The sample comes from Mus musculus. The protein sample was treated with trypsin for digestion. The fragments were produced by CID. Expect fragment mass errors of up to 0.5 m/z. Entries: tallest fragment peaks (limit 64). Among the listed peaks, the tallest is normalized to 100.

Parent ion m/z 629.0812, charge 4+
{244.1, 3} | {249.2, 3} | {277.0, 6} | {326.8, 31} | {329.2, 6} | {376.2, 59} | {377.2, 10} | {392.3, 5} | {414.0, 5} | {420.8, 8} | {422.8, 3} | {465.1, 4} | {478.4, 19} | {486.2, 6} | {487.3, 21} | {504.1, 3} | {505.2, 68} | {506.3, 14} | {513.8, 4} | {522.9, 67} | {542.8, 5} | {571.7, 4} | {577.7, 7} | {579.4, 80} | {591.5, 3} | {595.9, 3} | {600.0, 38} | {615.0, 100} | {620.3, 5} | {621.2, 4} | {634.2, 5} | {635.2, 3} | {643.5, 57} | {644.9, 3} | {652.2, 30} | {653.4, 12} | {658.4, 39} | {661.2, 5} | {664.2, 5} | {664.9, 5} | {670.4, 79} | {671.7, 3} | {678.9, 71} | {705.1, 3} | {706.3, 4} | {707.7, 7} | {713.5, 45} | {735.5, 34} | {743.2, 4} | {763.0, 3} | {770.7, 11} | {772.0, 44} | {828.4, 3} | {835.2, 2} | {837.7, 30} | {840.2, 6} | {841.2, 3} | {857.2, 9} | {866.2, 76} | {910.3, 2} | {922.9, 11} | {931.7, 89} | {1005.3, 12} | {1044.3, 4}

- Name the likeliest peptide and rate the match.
  (+229.16)-VPSTETEALASNLMGMFEK(+229.16) - 99%

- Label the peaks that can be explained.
  y(1) (376.2), y(2) (505.2), y(3) (652.2), y(3)(2+) (326.8), y(5)(2+) (420.8), y(8)(2+) (600.0), y(9)(2+) (643.5), y(10)(2+) (678.9), y(11)(2+) (735.5), y(12)(2+) (770.7), b(1) (329.2), b(5) (743.2), b(9)(2+) (579.4), b(10)(2+) (615.0), b(11)(2+) (658.4), b(13)(2+) (772.0), b(14)(2+) (837.7), b(15)(2+) (866.2), b(16)(2+) (931.7), b(17)(2+) (1005.3), b(15)-H2O(2+) (857.2), y(2)-H2O or b(7)(2+) (487.3), b(16)-H2O(2+) or b(16)-NH3(2+) (922.9), y(1) 13C (377.2), y(2) 13C (506.3), y(3) 13C (653.4)

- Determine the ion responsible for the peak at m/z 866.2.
  m/z 866.2 is identified as b(15)(2+), representing the first 15 residues (VPSTETEALASNLMG), charge 2+.

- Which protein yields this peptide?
  Rab GDP dissociation inhibitor alpha (Gdi1, P50396), residues 119 to 137.

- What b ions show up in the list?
  b1, b5, b9, b10, b11, b13, b14, b15, b16 and b17.

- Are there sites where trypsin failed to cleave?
  No site was missed.